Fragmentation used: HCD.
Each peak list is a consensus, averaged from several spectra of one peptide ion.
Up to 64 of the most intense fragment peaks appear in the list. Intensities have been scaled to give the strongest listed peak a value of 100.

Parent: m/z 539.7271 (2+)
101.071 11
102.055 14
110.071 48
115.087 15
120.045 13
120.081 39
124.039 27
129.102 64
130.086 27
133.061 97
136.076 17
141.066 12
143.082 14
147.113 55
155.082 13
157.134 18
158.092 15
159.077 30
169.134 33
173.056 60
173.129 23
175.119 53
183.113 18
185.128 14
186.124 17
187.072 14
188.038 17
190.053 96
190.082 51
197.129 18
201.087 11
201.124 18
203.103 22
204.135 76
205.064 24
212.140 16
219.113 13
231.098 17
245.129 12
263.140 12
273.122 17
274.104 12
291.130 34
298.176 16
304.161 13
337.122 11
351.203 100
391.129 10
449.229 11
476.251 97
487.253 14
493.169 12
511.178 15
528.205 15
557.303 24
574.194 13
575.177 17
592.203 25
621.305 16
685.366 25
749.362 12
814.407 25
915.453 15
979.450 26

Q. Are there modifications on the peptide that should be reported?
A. Yes, it bears oxidation on M2.

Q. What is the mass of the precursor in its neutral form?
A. 1077.440 Da, calculated as (m/z − 1.00728) × 2.

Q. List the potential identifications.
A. GM(+15.99)GESNPVTGN (prob. 99%)

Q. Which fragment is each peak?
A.
- y(1), 133.061
- y(2), 190.082
- y(3), 291.130
- y(5), 487.253
- b(2), 205.064
- b(4), 391.129
- b(6), 592.203
- y(2)-NH3, 173.056
- y(3)-H2O, 273.122
- y(3)-NH3, 274.104
- b(2)-CH4SO, 141.066
- b(6)-CH4SO, 528.205
- b(6)-H2O, 574.194
- b(6)-NH3, 575.177
- internal PVT, 298.176
- imm. E, 102.055

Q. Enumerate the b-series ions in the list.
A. b2, b4 and b6.

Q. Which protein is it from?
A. Outer membrane protein A (ompA, P0A910), residues 299 to 309.

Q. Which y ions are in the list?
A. y1, y2, y3 and y5.